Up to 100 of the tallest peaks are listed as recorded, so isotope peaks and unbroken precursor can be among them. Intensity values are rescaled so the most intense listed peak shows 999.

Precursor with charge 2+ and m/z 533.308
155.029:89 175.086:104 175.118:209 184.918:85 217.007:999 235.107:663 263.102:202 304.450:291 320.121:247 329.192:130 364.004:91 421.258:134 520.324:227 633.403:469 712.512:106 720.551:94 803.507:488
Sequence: DFGLLVFVR (secure)
PTMs: none
Calculated mass: 1064.6019 Da
Intensity explained: 57%
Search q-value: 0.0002
Labelled peaks:
175.118 → y1
235.107 → a2
263.102 → b2
320.121 → b3
421.258 → y3
520.324 → y4
633.403 → y5
803.507 → y7

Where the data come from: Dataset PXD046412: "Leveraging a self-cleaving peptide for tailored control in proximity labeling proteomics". Sample organism: Homo sapiens. Sample conditions: material: cells; extract: streptavidin pull-down of biotinylated proteins. Digestion protease: trypsin. Measured on Q Exactive HF. Multiply charged fragments may be listed at their singly charged m/z, since the data were charge-deconvoluted.